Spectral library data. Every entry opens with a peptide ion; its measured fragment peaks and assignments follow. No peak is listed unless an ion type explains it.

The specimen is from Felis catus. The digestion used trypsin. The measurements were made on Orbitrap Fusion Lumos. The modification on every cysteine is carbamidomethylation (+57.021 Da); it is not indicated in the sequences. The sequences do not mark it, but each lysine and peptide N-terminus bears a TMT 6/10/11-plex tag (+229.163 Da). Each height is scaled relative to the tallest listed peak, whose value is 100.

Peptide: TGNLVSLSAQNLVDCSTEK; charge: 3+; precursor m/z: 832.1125
228.134, 9 (internal NL)
230.170, 89 (tag ion)
376.276, 65 (y1)
502.283, 25 (b3)
505.319, 25 (y2)
606.367, 58 (y3)
615.367, 67 (b4)
686.444, 12 (a5)
693.398, 39 (y4)
714.433, 95 (b5)
783.455, 43 (b6-H2O)
801.468, 62 (b6)
853.429, 37 (y5)
896.541, 22 (b7-H2O)
914.547, 45 (b7)
968.456, 100 (y6)
983.574, 11 (b8-H2O)
1001.583, 35 (b8)
1054.612, 14 (b9-H2O)
1067.525, 60 (y7)
1072.623, 22 (b9)
1180.604, 16 (y8)
1200.682, 12 (b10)
Estimated confidence: confident, 99%

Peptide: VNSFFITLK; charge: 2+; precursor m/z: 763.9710
120.081, 21 (Imm-F)
215.139, 6 (internal IT)
230.170, 100 (tag ion)
301.244, 28 (a1)
329.238, 37 (b1)
376.276, 80 (y1)
443.281, 14 (b2)
489.360, 33 (y2)
502.320, 13 (a3)
530.314, 29 (b3)
590.407, 54 (y3)
649.387, 18 (a4)
677.382, 37 (b4)
703.491, 32 (y4)
754.962, 12 (parent-H2O 2+)
755.461, 22 (parent-NH3 2+)
796.455, 20 (a5)
824.449, 54 (b5)
850.560, 34 (y5)
937.531, 46 (b6)
997.627, 18 (y6)
1020.574, 10 (b7-H2O)
1038.580, 33 (b7)
1084.659, 21 (y7)
1198.700, 41 (y8)
Estimated confidence: confident, 99%

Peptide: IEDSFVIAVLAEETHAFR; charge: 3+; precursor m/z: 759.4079
110.071, 83 (Imm-H)
120.081, 91 (Imm-F)
175.119, 14 (y1)
230.170, 68 (tag ion)
587.325, 13 (b3)
631.331, 16 (y5)
674.358, 22 (b4)
793.427, 20 (y14-NH3 2+)
821.425, 81 (b5)
889.416, 32 (y7)
920.491, 100 (b6)
960.452, 49 (y8)
1033.580, 19 (b7)
1073.537, 37 (y9)
1104.610, 30 (b8)
1172.600, 25 (y10)
1243.645, 22 (y11)
Estimated confidence: confident, 99%

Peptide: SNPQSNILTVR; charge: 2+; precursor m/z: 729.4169
175.119, 46 (y1)
230.170, 100 (tag ion)
257.160, 16 (y2-NH3)
289.208, 11 (a1)
317.201, 31 (b1)
403.251, 26 (a2)
431.244, 59 (b2)
656.356, 27 (b4)
720.413, 24 (parent-H2O 2+)
720.899, 67 (parent-NH3 2+)
743.385, 13 (b5)
802.476, 22 (y7)
857.430, 62 (b6)
970.516, 41 (b7)
1027.587, 98 (y9)
1083.598, 25 (b8)
1141.636, 28 (y10)
Estimated confidence: confident, 99%

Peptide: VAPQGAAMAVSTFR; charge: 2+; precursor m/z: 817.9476
120.081, 6 (Imm-F)
175.118, 14 (y1)
230.170, 69 (tag ion)
301.243, 36 (a1)
322.187, 8 (y2)
329.238, 56 (b1)
372.282, 11 (a2)
400.275, 59 (b2)
824.480, 13 (b7)
1010.509, 17 (y10)
1026.562, 11 (b9)
1235.615, 100 (y12)
1306.654, 63 (y13)
Estimated confidence: confident, 99%

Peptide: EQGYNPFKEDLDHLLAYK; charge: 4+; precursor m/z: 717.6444
110.071, 36 (Imm-H)
120.081, 6 (Imm-F)
136.076, 7 (Imm-Y)
230.170, 19 (tag ion)
376.276, 27 (y1)
487.271, 5 (b2)
539.339, 25 (y2)
544.293, 9 (b3)
610.376, 51 (y3)
678.011, 23 (b13 3+)
707.357, 7 (b4)
711.894, 8 (b8 2+)
715.705, 9 (b14 3+)
723.461, 49 (y4)
753.397, 5 (b15 3+)
776.415, 6 (b9 2+)
821.399, 21 (b5)
833.928, 25 (b10 2+)
836.544, 12 (y5)
890.470, 9 (b11 2+)
939.470, 5 (b12-NH3 2+)
947.983, 100 (b12 2+)
1016.513, 13 (b13 2+)
1024.085, 4 (y13 2+)
Estimated confidence: confident, 99%